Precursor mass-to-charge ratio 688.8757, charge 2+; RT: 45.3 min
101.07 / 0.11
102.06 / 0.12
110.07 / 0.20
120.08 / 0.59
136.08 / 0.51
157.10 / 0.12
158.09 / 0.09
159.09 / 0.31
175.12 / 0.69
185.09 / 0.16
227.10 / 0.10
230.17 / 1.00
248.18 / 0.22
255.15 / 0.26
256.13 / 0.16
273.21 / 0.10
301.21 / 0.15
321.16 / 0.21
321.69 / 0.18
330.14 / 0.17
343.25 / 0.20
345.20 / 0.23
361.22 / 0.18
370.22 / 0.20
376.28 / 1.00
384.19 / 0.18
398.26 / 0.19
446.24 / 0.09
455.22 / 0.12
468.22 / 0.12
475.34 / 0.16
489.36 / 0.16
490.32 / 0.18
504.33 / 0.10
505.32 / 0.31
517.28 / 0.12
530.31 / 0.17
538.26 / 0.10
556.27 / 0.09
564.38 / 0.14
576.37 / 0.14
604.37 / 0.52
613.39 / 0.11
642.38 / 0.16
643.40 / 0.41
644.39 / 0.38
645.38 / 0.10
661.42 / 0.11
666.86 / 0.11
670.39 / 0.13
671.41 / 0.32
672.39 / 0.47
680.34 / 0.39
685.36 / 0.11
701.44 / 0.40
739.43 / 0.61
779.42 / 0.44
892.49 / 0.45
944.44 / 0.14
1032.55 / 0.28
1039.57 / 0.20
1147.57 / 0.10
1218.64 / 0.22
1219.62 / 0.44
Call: [TMT6plex]-DTAYVLFYR
Estimated confidence: secure
Alternative assignments: -
Calculated mass: 1375.7339 Da
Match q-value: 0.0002
Protein: ubiquitinyl hydrolase 1 (Usp35, F1M8S4)
Protein positions: 906-914
Organism: Rattus norvegicus
Order taken from the database: none
Peak annotations:
120.08,immonium F
136.08,immonium Y
158.09,y1-NH3
175.12,y1
230.17,intact tag
321.16,y2-NH3
345.20,b1
446.24,b2
468.22,y3-NH3
517.28,b3
680.34,b4
779.42,b5
892.49,b6
1032.55,y8
1039.57,b7

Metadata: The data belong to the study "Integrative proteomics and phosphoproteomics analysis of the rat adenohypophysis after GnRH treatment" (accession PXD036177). The sample was taken from Rattus norvegicus. Conditions of this sample: material: adenohypophysis; multiplexed conditions: negative control and GnRH (gonadorelin) treated. The sample was digested using trypsin. The peptide ions were fragmented by HCD; the mass spectrometer was Q Exactive HF.